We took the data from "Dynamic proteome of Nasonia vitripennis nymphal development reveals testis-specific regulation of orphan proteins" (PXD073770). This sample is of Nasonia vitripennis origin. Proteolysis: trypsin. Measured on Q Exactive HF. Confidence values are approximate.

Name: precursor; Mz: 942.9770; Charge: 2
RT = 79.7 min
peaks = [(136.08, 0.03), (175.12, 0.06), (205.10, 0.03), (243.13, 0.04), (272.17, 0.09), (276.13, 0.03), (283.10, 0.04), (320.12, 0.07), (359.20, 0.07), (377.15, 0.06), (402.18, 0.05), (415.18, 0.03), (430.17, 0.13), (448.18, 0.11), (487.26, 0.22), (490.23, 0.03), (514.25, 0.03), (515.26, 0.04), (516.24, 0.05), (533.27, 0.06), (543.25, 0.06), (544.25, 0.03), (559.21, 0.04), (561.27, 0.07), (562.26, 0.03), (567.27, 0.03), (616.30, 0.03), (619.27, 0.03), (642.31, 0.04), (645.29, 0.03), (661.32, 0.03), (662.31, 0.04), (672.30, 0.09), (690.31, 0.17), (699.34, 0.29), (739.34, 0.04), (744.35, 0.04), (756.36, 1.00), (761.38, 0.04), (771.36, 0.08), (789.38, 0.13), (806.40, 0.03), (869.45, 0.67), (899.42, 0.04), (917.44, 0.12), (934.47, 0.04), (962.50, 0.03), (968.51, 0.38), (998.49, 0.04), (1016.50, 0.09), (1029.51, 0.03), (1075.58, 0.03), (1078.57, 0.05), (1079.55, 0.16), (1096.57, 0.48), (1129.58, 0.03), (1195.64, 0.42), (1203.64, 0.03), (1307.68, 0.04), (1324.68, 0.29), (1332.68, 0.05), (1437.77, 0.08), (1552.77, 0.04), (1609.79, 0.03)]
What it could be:
#1 AGFGDLEVQVLGPDQSPR (very strong)
PTMs: none
Cleavages seen: 13 of 17
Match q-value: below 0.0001
Measured neutral mass: 1883.939 Da
What each peak is: 175.12 [y1], 272.17 [y2], 359.20 [y3], 487.26 [y4], 699.34 [y6], 756.36 [y7], 869.45 [y8], 968.51 [y9], 1096.57 [y10], 1195.64 [y11], 1324.68 [y12], 1437.77 [y13], 276.13 [b3], 448.18 [b5], 561.27 [b6], 690.31 [b7], 789.38 [b8], 917.44 [b9], 1016.50 [b10], 1129.58 [b11], 739.34 [y7-NH3], 1078.57 [y10-H2O], 1079.55 [y10-NH3], 430.17 [b5-H2O], 543.25 [b6-H2O], 672.30 [b7-H2O], 771.36 [b8-H2O], 899.42 [b9-H2O], 998.49 [b10-H2O], 533.27 [a6], 662.31 [a7], 761.38 [a8], 934.47 [precursor-NH3++], 205.10 [internal-GF], 243.13 [internal-LE], 320.12 [internal-FGD], 377.15 [internal-GFGD], 415.18 [internal-GDLE]